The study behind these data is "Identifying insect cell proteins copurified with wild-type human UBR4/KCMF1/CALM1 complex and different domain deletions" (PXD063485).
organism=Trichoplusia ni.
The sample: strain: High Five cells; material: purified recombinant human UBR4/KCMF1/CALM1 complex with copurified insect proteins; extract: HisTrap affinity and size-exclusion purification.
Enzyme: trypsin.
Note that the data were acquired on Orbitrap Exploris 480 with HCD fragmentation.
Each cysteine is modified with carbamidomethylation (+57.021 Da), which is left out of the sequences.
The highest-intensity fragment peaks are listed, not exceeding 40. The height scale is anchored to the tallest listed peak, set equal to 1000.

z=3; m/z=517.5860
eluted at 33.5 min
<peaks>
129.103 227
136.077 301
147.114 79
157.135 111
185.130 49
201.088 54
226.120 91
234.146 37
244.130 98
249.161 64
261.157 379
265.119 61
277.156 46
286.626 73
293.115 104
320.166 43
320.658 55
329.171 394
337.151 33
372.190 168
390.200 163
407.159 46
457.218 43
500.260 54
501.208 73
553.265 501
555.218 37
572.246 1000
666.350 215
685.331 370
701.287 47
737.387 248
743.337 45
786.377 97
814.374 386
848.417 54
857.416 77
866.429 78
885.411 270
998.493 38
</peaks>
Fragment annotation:
  129.103 y1-H2O
  136.077 imm(Y)
  147.114 y1
  157.135 internal AL-CO
  185.130 internal AL
  201.088 internal EA
  244.130 y2-NH3
  249.161 internal LY-CO
  261.157 y2
  265.119 internal YE-CO
  277.156 internal LY
  286.626 b5²⁺
  293.115 internal YE
  372.190 y3-H2O
  390.200 y3
  407.159 internal YEN
  457.218 b4
  501.208 internal NRDD
  553.265 y4
  555.218 b5-NH3
  572.246 b5
  666.350 y5
  685.331 b6
  737.387 y6
  786.377 a7
  814.374 b7
  848.417 y7-H2O
  857.416 a8
  866.429 y7
  885.411 b8
  998.493 b9
Peptide matches:
* ANRDDIEALYENK	99%
Elemental formula: C65H103N19O25 | Error: -0.7 ppm | Explained intensity: 87% | Protein: Lamin-C-like (LOC113501742, A0A7E5WDM1) | Neutral mass: 1549.736 Da